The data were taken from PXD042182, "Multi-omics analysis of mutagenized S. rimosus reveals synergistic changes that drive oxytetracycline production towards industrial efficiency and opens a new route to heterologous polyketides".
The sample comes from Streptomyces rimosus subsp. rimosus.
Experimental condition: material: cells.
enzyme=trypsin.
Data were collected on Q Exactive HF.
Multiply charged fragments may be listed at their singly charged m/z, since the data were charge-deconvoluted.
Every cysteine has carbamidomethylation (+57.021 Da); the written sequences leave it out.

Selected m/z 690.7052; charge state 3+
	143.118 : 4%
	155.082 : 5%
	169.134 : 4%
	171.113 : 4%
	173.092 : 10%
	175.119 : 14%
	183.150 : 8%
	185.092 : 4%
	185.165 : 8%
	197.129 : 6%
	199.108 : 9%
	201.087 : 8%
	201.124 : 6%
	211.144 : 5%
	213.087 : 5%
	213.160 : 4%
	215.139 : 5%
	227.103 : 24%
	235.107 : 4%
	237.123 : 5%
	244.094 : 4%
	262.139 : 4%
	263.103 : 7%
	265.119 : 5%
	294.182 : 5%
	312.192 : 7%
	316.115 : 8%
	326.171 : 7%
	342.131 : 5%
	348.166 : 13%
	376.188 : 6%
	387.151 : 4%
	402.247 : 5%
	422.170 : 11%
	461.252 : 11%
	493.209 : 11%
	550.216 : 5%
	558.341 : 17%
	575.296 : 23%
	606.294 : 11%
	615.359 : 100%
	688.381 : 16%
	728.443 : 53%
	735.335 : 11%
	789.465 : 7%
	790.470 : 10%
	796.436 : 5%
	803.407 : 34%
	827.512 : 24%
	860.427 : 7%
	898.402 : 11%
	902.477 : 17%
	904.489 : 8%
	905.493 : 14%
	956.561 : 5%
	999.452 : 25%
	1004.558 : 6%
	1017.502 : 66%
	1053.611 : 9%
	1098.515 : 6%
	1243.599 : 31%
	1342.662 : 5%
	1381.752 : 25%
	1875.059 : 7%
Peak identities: 175.119 (y1), 402.247 (y3), 558.341 (y5), 615.359 (y6), 728.443 (y7), 827.512 (y8), 956.561 (y9), 1053.611 (y10), 348.166 (b3), 461.252 (b4), 575.296 (b5), 688.381 (b6), 803.407 (b7), 902.477 (b8), 1017.502 (b9), 1243.599 (b11), 1342.662 (b12), 143.118 (internal LG-CO), 171.113 (internal LG), 185.092 (internal DP-CO), 185.165 (internal VL-CO), 199.108 (internal PE-CO), 213.087 (internal DP), 213.160 (internal VL), 227.103 (internal PE), 326.171 (internal PEV), 342.131 (internal DPE)
Proposed peptide: [Gln->pyro-Glu]-QVHLNLDVDPEVLGGVQVR (0.99)
Chemical formula: C91H148N26O29 | Calculated monoisotopic mass: 2069.0906 Da | Precursor error: +1.6 ppm | Share of listed intensity explained: 64% | Bonds covered: 14 of 18 | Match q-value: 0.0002 | Order not shown by the fragments: Q1-H3, G15-V16, Q17-V18